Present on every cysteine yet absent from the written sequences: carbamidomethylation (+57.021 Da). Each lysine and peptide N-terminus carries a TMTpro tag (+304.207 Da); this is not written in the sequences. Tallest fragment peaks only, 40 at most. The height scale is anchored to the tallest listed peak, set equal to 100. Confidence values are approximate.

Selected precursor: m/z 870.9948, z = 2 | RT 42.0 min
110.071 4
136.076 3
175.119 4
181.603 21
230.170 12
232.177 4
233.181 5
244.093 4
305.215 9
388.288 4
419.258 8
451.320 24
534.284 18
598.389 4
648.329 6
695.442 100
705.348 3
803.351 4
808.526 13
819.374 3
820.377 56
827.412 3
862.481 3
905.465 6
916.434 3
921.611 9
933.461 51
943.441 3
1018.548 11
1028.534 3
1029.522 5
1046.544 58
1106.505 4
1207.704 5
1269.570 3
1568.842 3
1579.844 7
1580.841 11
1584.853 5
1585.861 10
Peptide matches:
1) NDNGDLLPFK (99%)
PTMs: only the fixed ones
Theoretical neutral mass: 1739.9703 Da
Precursor error: +2.7 ppm
Matched intensity: 78%
Bond coverage: 9 of 9
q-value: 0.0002
Protein's organism: Mus musculus
Neutral mass: 1739.975 Da
Fragment ions: intact tag = 305.215, b1 = 419.258, y1 = 451.320, b2 = 534.284, y2 = 598.389, b3 = 648.329, y3 = 695.442, b4 = 705.348, b5-NH3 = 803.351, y4 = 808.526, b5 = 820.377, precursor-NH3++ = 862.481, a6 = 905.465, b6-NH3 = 916.434, y5 = 921.611, b6 = 933.461, a7 = 1018.548, b7-H2O = 1028.534, b7-NH3 = 1029.522, b7 = 1046.544, y8 = 1207.704

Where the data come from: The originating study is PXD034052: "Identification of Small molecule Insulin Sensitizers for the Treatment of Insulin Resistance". organism=Mus musculus. Experimental condition: multiplex: pooled TMTpro-16plex channels of mixed experimental conditions. Digested with trypsin. Recorded with HCD fragmentation (instrument: Orbitrap Eclipse).